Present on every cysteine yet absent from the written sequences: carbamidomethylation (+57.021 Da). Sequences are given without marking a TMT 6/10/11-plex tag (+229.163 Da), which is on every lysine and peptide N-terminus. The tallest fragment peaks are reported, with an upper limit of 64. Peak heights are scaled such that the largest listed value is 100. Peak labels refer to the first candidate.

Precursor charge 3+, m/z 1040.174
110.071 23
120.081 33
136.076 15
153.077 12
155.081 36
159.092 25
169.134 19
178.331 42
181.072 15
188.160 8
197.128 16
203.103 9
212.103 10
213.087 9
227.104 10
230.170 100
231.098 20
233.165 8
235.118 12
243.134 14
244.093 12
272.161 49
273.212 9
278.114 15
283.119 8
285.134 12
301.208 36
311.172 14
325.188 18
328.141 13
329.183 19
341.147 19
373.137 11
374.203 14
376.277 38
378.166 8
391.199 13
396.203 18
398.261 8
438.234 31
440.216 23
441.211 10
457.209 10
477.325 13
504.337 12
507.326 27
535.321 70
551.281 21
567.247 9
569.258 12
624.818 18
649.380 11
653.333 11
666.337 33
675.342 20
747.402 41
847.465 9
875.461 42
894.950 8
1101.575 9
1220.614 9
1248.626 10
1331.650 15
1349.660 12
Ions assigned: y3 +PGV = 272.161; y4 +G = 329.183; b1 +A = 301.208; b2 +P = 398.261; b3 +H = 535.321; b5 +PD = 747.402; b5^2 = 374.203; b6 +Q = 875.461; b6^2 = 438.234; b8^2 +PE = 551.281; b9 +F = 1248.626; b9^2 = 624.818; b10 +T = 1349.660; b10^2 = 675.342; b14^2 = 894.950; y4-18 = 311.172; b10-18 = 1331.650; b10-18^2 = 666.337; a1 = 273.212; a3 = 507.326; a6 = 847.465; int(GP) = 155.081; int(PV-28) = 169.134; int(PV) = 197.128; int(GPG) = 212.103; int(PD) = 213.087; int(PE) = 227.104; int(PH) = 235.118; int(EL) = 243.134; int(DQ) = 244.093; int(PVQ) = 325.188; int(PDQ) = 341.147; int(QDE) = 373.137; int(EFT) = 378.166; int(PVQD) = 440.216; int(PVQDE) = 569.258; immonium H = 110.071; immonium F = 120.081; immonium W = 159.092; cleaved tag = 230.170
Candidates:
1. APHPDQPEFTPVQDELEAMELWGPGV - 90%
Modified residues: only the fixed ones
Calculated monoisotopic mass: 3117.4956 Da
Intensity explained: 73%
Bonds covered: 11 of 25
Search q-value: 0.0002
Species: Homo sapiens
Observed mass: 3117.500 Da
Order taken from the database: P4-D5, P7-E8, P11-D14, E15-W22, P24-V26

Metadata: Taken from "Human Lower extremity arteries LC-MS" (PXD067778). Material from Homo sapiens was analysed. Conditions of this sample: material: lower extremity artery. Proteins were digested with trypsin. Tandem mass spectra were obtained on TripleTOF 5600 by means of HCD fragmentation.